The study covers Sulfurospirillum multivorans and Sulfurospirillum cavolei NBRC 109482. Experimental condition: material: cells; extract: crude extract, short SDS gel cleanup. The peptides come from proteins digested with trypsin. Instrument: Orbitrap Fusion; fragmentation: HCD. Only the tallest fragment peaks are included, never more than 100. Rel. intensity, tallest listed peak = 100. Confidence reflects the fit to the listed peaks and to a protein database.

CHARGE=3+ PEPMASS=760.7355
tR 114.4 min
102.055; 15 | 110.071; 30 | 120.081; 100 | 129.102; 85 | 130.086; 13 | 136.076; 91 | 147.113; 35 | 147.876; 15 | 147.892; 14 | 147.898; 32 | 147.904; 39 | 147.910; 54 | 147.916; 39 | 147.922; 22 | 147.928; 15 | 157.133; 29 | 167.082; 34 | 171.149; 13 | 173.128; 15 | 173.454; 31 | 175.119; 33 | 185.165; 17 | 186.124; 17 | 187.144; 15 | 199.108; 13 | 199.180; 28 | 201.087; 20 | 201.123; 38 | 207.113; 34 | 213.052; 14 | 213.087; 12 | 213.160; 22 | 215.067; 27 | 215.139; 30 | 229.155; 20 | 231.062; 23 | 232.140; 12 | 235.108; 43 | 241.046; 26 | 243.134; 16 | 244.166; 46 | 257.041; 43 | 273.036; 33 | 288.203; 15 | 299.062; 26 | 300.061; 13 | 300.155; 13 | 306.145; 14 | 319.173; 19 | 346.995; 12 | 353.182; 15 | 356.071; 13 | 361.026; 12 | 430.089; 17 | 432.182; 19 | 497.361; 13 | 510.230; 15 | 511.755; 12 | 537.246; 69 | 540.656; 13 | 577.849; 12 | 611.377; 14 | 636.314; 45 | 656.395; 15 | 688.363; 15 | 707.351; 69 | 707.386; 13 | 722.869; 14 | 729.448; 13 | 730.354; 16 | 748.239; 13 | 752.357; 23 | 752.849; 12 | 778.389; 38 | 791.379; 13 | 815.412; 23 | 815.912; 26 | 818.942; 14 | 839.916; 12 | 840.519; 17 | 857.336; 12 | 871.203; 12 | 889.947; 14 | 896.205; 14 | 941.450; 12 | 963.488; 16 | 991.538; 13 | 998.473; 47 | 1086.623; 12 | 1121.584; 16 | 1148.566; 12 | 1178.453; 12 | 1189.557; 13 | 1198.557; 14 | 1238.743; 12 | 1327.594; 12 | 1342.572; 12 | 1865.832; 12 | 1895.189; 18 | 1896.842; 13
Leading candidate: VTSALLAIALEAEGYAAVSMSGR 99%
Modifications: none; Mass error: +0.7 ppm; Explained intensity: 25%; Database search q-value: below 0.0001; Protein match: Aspartokinase (lysC, A0AA86AMN3); Observed mass: 2279.185 Da; Residues whose order the peaks leave open: V1-T2, S3-A7, I8-A9, A12-E13, S19-M20
Explained peaks: imm Y (136.076), y7 (707.351), y5 (537.246), y10 (998.473), y6 (636.314), b2 (201.123), y8 (778.389), y1 (175.119), y3 (319.173), b9 (840.519), b7 (656.395), a2 (173.128), imm E (102.055), y12 (1198.557), internal YAA (306.145), y9 (941.450), y2 (232.140), y17-17^2 (839.916), y13 (1327.594)